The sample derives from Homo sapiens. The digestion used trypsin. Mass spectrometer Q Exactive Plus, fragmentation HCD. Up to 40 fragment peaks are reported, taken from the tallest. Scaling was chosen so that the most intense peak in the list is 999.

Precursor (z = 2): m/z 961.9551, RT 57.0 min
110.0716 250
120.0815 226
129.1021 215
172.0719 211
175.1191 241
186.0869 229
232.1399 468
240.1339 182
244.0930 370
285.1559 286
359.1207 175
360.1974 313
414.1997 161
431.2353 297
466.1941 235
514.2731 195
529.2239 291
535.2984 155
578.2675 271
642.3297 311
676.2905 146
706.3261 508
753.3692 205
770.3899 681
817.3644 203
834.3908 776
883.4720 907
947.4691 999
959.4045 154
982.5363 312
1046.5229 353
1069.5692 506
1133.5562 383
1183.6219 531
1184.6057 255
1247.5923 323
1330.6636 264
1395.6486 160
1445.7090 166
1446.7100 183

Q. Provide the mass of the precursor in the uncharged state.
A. Using (m/z − 1.00728) × 2, the mass is 1921.896 Da.

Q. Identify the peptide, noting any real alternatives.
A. LGNEDFNSVIQQM[+15.9949]AQGR
Confidence: confident
Alternatives: -

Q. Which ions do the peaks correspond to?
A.
- 175.1191: y1
- 232.1399: y2
- 360.1974: y3
- 431.2353: y4
- 578.2675: y5
- 706.3261: y6
- 834.3908: y7
- 947.4691: y8
- 1046.5229: y9
- 1133.5562: y10
- 1247.5923: y11
- 285.1559: b3
- 414.1997: b4
- 529.2239: b5
- 676.2905: b6
- 514.2731: y5-CH4SO
- 642.3297: y6-CH4SO
- 770.3899: y7-CH4SO
- 817.3644: y7-NH3
- 883.4720: y8-CH4SO
- 982.5363: y9-CH4SO
- 1069.5692: y10-CH4SO
- 1445.7090: y13-CH4SO
- 959.4045: b9-NH3
- 172.0719: int GN
- 186.0869: int QG
- 244.0930: int NE
- 359.1207: int NED
- 120.0815: Imm-F
- 1446.7100: y13-CH4SO M+1

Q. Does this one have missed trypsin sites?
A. There are none.